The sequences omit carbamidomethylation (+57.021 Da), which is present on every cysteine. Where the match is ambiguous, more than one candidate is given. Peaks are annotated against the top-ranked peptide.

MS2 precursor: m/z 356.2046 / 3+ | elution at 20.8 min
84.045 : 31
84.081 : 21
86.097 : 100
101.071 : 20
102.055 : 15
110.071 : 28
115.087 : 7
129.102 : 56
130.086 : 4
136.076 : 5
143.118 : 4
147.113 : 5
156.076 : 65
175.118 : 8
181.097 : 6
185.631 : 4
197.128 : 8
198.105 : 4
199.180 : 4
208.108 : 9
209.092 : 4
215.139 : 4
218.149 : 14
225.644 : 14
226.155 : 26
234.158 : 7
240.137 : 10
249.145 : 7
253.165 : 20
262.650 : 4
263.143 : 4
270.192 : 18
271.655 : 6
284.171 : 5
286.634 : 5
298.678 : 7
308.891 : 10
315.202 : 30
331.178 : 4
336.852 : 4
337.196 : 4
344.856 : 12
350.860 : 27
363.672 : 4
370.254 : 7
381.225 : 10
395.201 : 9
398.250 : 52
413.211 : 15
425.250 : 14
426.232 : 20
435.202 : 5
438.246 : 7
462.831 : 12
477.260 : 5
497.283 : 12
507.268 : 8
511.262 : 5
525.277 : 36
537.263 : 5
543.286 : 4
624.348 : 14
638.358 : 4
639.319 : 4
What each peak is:
84.045  Imm-E-H2O
84.081  Imm-K-NH3
86.097  Imm-L/I
101.071  Imm-Q
102.055  Imm-E
218.149  y2
253.165  b2-NH3
270.192  b2
315.202  y3
370.254  a3
381.225  b3-NH3
398.250  b3
425.250  y4-H2O
426.232  y4-NH3
477.260  y8(2+)
511.262  internal RQPE
624.348  b5
Proposed peptide: LRQPEQPKA - 99%
Elemental formula: C46H79N15O14; Theoretical neutral mass: 1065.5931 Da; Mass error: -1.0 ppm; Share of listed intensity explained: 44%; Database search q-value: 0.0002; Neutral mass: 1065.592 Da; Order not fixed by the main ion series: P4-E5, K8-A9

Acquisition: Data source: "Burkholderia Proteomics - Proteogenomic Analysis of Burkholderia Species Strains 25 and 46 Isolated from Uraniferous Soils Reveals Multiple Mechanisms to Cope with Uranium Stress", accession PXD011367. organism=Burkholderia sp. H5.7(2011). Recorded for this sample: strain: SRS-46; genome: SAMN08567954; material: cells; treatment: untreated (no uranium); dose: 0 µM uranium; time: 1 day; medium: 4 M medium with 0.04% yeast extract. Peptides were produced with trypsin as the protease. What were the spectra measured on? Q Exactive.